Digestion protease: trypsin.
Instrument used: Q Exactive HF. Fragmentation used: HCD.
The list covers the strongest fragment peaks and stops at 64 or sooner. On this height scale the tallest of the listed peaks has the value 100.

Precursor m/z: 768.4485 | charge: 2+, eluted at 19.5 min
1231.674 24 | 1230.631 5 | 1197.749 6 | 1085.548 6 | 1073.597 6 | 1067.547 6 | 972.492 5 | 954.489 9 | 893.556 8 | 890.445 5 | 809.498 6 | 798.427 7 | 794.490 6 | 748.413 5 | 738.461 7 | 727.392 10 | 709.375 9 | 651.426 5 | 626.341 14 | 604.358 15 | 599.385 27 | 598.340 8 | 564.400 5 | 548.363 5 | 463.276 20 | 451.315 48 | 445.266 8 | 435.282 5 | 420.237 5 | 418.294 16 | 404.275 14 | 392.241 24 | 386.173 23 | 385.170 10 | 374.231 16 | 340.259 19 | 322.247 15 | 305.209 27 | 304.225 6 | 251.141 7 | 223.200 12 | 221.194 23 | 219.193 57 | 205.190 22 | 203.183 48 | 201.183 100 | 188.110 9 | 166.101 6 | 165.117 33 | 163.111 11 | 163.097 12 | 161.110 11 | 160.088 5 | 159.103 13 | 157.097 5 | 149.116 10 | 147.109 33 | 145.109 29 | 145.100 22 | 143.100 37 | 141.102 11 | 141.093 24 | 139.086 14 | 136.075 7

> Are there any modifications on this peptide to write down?
Yes. On the peptide: an iTRAQ 8-plex tag on the N-terminus and an iTRAQ 8-plex tag on K9.

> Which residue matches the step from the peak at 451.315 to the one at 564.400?
Difference 113.085, in line with leucine or isoleucine (L/I) (residue mass 113.084).

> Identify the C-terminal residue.
K = lysine.

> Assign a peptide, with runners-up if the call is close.
1. [iTRAQ8plex]-SAYTASSLK[iTRAQ8plex]: very strong, 99%

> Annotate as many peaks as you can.
451.315: y1, 564.400: y2, 651.426: y3, 738.461: y4, 809.498: y5, 1073.597: y7, 392.241: b1, 463.276: b2, 626.341: b3, 727.392: b4, 798.427: b5, 972.492: b7, 445.266: b2-H2O, 709.375: b4-H2O, 954.489: b7-H2O, 1067.547: b8-H2O, 435.282: a2, 598.340: a3, 136.075: imm(Y), 305.209: intact tag

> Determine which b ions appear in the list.
b1, b2, b3, b4, b5 and b7.

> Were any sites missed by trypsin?
Zero.

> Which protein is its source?
Ferric uptake regulation protein (fur, B0JNV0), residues 2 to 10.